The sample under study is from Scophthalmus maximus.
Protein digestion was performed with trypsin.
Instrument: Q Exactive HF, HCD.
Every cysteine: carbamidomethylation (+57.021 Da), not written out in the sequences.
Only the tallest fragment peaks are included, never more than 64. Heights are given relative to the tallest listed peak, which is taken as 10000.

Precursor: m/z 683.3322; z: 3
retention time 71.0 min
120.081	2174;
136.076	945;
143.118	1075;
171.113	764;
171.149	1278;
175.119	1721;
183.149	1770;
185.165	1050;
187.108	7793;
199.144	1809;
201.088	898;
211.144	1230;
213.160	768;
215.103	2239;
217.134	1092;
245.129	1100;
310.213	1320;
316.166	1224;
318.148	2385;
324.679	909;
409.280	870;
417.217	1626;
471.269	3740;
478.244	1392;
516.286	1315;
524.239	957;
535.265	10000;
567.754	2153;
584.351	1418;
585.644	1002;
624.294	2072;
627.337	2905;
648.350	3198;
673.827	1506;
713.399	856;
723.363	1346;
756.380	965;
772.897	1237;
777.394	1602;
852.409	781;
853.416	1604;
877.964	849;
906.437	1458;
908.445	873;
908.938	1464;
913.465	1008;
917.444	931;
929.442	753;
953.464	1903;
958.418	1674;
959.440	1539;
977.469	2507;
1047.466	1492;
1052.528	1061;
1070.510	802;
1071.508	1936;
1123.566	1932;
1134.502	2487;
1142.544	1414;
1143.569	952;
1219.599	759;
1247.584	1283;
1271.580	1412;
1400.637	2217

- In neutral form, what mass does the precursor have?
  Computed: 2046.975 Da. Method: (m/z − 1.00728) × 3.

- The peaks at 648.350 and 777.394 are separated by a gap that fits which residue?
  The peaks are 129.044 apart, matching glutamate (E) with residue mass 129.043.

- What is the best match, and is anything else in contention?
  1) DVQTTFHEIAEEIGGM(ox)VR [almost certain, 99%]

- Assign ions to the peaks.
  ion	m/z
y5	535.265
a2	187.108
y5-CH4SO	471.269
y6	648.350
y9	977.469
b2	215.103
b12	1400.637
Imm-F	120.081
b9	1071.508
y1	175.119
b8	958.418
y15^2+	853.416
y7	777.394
y16-NH3^2+	908.938
y8	906.437
y6-CH4SO	584.351
b10	1142.544
b11	1271.580
y4	478.244
y6-NH3^2+	316.166
y16^2+	917.444
y6^2+	324.679
internal-AE	201.088
y16-H2O^2+	908.445
y7-CH4SO	713.399
y11	1219.599
Probably co-isolated: GLM(ox)VVTGSESPIVVVLSGSM(ox)EPAFHR (4+, m/z 683.60): b2 171.113, b3 318.148, b4 417.217, b5 516.286, y5 627.337, y6 756.380, y9 1047.466, y10 1134.502, y11 1247.584